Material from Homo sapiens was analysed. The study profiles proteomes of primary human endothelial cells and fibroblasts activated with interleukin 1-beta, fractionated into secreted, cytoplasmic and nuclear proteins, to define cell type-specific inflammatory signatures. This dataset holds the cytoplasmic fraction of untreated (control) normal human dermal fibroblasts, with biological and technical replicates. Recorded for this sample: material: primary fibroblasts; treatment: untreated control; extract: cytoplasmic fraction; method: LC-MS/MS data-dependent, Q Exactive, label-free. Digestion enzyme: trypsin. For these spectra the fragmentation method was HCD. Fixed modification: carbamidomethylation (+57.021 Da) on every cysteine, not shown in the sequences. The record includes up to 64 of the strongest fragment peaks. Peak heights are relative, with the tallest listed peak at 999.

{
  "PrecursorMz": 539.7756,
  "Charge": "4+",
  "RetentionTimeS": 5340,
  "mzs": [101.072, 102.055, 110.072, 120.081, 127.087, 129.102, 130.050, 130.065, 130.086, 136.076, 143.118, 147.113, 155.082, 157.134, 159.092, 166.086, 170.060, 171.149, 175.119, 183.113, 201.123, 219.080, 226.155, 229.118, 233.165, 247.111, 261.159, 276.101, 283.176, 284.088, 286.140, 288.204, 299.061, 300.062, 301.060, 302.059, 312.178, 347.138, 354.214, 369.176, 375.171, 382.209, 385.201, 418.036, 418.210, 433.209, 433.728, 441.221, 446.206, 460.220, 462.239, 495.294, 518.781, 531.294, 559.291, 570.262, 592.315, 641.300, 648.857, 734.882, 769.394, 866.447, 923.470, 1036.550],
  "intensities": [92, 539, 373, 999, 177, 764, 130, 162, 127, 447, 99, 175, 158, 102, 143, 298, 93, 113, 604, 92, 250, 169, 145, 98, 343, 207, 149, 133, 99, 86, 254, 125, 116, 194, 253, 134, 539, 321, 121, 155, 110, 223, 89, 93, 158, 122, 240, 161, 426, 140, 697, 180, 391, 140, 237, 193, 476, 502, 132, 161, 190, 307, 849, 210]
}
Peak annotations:
| m/z | ion |
|---|---|
| 175.12 | y1 +R |
| 312.18 | y2 +H |
| 441.22 | y3 +E |
| 570.26 | y4 +E |
| 641.30 | y5 +A |
| 769.39 | y6 +K |
| 385.20 | y6^2+ |
| 866.45 | y7 +P |
| 433.73 | y7^2+ |
| 923.47 | y8 +G |
| 462.24 | y8^2+ |
| 1036.55 | y9 +I |
| 518.78 | y9^2+ |
| 592.32 | y10^2+ +F |
| 648.86 | y11^2+ +L |
| 734.88 | y13^2+ +GD |
| 247.11 | b2 +VM[Oxidation] |
| 375.17 | b4 +AG |
| 446.21 | b5 +A |
| 559.29 | b6 +L |
| 183.11 | b2-64 |
| 382.21 | b5-64 |
| 495.29 | b6-64 |
| 418.21 | a5 |
| 531.29 | a6 |
| 127.09 | int(GP-28) |
| 155.08 | int(GP) |
| 201.12 | int(DL-28) |
| 219.08 | int(M[Oxidation]A) |
| 226.16 | int(PK) |
| 229.12 | int(DL) |
| 233.17 | int(LF-28) |
| 261.16 | int(LF) |
| 276.10 | int(M[Oxidation]AG) |
| 283.18 | int(GPK) |
| 286.14 | int(GDL) |
| 347.14 | int(M[Oxidation]AGA) |
| 354.21 | int(GPKA) |
| 433.21 | int(GDLF) |
| 102.06 | E immonium |
| 110.07 | H immonium |
| 120.08 | F immonium |
Candidate: VM[Oxidation]AGALEGDLFIGPKAEEHR
Match probability: 0.50
Close rivals: VM[Oxidation]AGALEGDIFIGPKAEEHR (confidence 0.50)
The I/L forms fit the peaks equally well.
Observed mass: 2155.073 Da